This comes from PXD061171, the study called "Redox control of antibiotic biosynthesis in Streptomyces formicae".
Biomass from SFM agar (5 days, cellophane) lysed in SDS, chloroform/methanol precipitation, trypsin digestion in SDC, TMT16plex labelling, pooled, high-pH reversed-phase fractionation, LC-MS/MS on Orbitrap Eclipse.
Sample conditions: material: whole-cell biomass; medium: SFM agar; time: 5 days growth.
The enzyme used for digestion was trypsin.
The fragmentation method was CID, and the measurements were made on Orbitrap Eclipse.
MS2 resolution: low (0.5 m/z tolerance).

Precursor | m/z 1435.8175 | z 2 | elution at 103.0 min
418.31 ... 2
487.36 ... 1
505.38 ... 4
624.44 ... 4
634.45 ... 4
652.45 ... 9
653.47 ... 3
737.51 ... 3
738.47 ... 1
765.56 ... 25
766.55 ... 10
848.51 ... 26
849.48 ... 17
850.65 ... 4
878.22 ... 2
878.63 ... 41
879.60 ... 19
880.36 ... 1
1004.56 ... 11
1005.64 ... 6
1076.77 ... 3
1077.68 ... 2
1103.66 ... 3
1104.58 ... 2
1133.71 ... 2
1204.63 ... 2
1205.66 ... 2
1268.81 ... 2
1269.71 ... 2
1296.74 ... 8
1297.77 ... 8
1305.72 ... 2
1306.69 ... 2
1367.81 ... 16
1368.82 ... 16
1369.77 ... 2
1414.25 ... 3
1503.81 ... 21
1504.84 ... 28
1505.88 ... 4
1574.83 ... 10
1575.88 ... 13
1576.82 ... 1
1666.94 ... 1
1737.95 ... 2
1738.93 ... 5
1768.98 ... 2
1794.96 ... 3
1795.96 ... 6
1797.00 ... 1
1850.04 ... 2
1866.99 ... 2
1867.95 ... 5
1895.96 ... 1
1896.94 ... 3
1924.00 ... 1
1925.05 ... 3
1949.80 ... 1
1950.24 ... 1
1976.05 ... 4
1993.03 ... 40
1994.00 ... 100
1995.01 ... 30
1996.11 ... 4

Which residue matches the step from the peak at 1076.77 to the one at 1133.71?
The two peaks differ by 56.94; this matches glycine (G), residue mass 57.02.

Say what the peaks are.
[(848.51, "y7"), (1004.56, "y9"), (1103.66, "y10"), (1204.63, "y11"), (1305.72, "y12"), (1503.81, "y14"), (1574.83, "y15"), (1794.96, "y17"), (1993.03, "y19"), (418.31, "b1"), (505.38, "b2"), (765.56, "b4"), (878.63, "b5"), (1076.77, "b7"), (1133.71, "b8"), (1296.74, "b9"), (1367.81, "b10"), (1666.94, "b13"), (1866.99, "b15"), (1924.00, "b16"), (1976.05, "y19-NH3"), (487.36, "b2-H2O"), (1850.04, "b15-NH3"), (624.44, "a3"), (737.51, "a4"), (652.45, "b3 or y5"), (766.55, "b4 iso1"), (849.48, "y7 iso1"), (879.60, "b5 iso1"), (1005.64, "y9 iso1"), (1077.68, "b7 iso1"), (1104.58, "y10 iso1"), (1205.66, "y11 iso1"), (1306.69, "y12 iso1"), (1368.82, "b10 iso1")]

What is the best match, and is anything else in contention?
{"[+304.2071]-ISFLLPTGYAPTTTVGVPVQTFTR": 0.90}

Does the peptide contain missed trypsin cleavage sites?
Zero.

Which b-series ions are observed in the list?
b1, b2, b4, b5, b7, b8, b9, b10, b13, b15 and b16.

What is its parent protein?
FAD-binding domain-containing protein (KY5_0682c, A0A291Q1T5), residues 100 to 123.

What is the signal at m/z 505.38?
The signal at m/z 505.38 is annotated b2: the first 2 residues (IS), charge 1+.